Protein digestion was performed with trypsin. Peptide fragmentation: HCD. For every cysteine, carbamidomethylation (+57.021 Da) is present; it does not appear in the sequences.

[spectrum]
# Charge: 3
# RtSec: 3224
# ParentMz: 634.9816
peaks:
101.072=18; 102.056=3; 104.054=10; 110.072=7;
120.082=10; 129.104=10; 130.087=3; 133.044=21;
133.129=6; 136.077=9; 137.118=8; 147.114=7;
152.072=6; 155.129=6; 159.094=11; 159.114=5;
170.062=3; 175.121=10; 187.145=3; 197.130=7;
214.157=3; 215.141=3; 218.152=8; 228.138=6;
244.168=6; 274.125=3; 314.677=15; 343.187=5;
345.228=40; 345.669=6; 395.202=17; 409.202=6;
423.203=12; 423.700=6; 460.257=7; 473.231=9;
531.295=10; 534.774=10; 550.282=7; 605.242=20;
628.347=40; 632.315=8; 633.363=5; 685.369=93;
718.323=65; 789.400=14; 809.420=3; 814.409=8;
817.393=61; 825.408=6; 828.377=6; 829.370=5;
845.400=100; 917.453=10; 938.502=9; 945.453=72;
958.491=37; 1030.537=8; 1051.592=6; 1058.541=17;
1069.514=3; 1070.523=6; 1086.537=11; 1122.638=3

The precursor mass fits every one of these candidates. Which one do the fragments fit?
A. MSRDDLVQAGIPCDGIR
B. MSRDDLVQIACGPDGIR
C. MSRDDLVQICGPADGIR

Answer C: MSRDDLVQICGPADGIR. For the b and y ions, the match counts are 11 for A, 14 for B and 19 for C.

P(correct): 0.99
Peak labels: 101.072 -> immonium Q, 104.054 -> immonium M, 133.044 -> immonium C(cam), 175.121 -> y1, 228.138 -> int(VQ), 274.125 -> int(IC), 314.677 -> y6(2+), 343.187 -> y7(2+), 345.228 -> y3, 409.202 -> b7(2+), 423.203 -> y8(2+), 460.257 -> y4, 473.231 -> b8(2+), 531.295 -> y5, 534.774 -> y10-H2O(2+), 605.242 -> b5, 628.347 -> y6, 685.369 -> y7, 718.323 -> b6, 789.400 -> a7, 817.393 -> b7, 828.377 -> y8-NH3, 845.400 -> y8, 945.453 -> b8, 958.491 -> y9, 1058.541 -> b9, 1069.514 -> y10-NH3, 1086.537 -> y10